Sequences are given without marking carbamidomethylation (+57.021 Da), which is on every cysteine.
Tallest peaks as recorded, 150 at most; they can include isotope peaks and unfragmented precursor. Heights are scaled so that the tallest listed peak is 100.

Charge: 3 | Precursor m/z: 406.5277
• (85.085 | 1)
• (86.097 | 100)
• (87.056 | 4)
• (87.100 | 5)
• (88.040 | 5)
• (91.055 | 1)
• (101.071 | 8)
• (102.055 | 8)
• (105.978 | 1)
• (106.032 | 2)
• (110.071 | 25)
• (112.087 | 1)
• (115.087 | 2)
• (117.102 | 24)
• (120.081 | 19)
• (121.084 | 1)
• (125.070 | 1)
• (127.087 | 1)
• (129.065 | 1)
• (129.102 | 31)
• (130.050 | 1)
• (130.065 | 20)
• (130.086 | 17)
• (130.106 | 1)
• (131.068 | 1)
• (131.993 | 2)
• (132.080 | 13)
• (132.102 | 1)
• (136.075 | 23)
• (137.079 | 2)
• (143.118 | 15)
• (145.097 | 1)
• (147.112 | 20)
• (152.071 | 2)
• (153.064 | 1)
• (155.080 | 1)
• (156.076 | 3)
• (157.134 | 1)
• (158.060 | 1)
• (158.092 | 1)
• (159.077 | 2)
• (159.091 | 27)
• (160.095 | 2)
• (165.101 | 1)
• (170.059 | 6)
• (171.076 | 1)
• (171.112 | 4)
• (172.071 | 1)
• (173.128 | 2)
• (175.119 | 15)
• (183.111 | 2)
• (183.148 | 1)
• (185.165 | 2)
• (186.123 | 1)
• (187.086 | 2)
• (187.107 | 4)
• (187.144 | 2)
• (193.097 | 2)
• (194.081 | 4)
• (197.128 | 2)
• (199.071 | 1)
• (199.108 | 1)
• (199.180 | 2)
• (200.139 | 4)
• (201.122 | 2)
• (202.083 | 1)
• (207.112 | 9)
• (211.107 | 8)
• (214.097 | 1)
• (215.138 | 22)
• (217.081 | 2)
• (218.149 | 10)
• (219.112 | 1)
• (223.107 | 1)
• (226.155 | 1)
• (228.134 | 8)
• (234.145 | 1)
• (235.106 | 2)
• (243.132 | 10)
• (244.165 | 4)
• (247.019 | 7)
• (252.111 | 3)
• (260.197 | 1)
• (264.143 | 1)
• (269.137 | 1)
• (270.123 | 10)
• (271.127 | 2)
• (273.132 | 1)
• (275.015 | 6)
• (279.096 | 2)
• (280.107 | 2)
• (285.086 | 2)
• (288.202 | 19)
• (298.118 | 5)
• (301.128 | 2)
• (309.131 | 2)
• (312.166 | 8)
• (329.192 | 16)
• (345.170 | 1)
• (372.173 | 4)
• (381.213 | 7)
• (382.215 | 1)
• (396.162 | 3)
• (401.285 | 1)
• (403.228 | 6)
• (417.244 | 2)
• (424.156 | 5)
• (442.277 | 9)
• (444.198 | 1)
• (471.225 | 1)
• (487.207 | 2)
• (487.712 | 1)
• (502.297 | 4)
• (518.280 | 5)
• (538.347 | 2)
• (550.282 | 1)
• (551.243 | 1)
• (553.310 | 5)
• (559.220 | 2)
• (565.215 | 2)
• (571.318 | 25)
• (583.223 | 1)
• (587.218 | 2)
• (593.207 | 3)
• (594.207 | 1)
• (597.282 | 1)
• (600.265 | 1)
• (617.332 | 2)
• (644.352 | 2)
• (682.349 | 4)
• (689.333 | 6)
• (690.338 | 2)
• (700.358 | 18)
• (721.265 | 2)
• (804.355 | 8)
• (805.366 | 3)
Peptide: VQWDGNHYAK, confident, 99%
Precursor mass error: -1.0 ppm
Bonds covered: 6 of 9
Protein match: Zonadhesin, like isoform X1 (zanl, A0AC58FX22)
Protein's organism: Danio rerio
Observed mass: 1216.561 Da
Residues whose order the peaks leave open: V1-Q2, G5-H7
Fragment ions:
147.112 y1+
218.149 y2+
381.213 y3+
689.333 y6+
345.170 y6++
804.355 y7+
228.134 b2+
129.102 y1-H2O+
130.086 y1-NH3+
201.122 y2-NH3+
487.207 y8-NH3++
551.243 y9-NH3++
211.107 b2-NH3+
200.139 a2+
309.131 internal GNH
424.156 internal DGNH
87.056 immonium N
88.040 immonium D
101.071 immonium Q
110.071 immonium H
136.075 immonium Y
159.091 immonium W
137.079 immonium Y M+1
160.095 immonium W M+1
382.215 y3+ M+1
487.712 y8-NH3++ M+1
690.338 y6+ M+1

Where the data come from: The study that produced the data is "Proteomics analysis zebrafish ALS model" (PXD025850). The biological source of the sample is Danio rerio. Conditions of this sample: material: whole larvae; time: 6 days post fertilization. enzyme=trypsin. Acquisition was done on Q Exactive.